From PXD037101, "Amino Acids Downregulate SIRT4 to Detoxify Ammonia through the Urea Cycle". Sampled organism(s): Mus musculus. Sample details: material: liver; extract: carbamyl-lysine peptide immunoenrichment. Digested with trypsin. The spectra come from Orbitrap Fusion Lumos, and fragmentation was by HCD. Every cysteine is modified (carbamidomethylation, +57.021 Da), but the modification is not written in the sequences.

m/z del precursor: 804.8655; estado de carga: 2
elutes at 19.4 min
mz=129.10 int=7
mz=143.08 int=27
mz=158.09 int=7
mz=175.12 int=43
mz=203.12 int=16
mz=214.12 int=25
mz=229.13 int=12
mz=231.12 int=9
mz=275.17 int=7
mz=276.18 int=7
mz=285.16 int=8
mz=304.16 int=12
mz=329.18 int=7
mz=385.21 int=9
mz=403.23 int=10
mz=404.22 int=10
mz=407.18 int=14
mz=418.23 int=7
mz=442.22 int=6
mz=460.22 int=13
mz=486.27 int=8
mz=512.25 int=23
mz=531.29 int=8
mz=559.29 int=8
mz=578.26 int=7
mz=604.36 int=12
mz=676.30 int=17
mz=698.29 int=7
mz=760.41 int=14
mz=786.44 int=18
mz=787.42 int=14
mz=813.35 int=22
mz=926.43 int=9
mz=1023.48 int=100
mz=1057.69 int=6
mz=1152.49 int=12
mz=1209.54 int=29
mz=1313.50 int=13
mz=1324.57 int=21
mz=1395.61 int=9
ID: AAAADGEPLHNEEER, 0.99
Modifications: none | Monoisotopic mass: 1607.7176 Da | Bond coverage: 10 of 14 | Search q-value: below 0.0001 | Protein: DDRGK domain-containing protein 1 (Ddrgk1, Q80WW9) | Location: 28-42 | Species: Mus musculus | Neutral mass: 1607.716 Da | Order not shown by the fragments: G6-E7, N11-E13
Fragment ions: 175.12 y(1) | 304.16 y(2) | 676.30 y(5) | 813.35 y(6) | 926.43 y(7) | 1023.48 y(8) | 512.25 y(8)^2+ | 1209.54 y(10) | 1324.57 y(11) | 1395.61 y(12) | 143.08 b(2) | 214.12 b(3) | 285.16 b(4) | 158.09 y(1)-17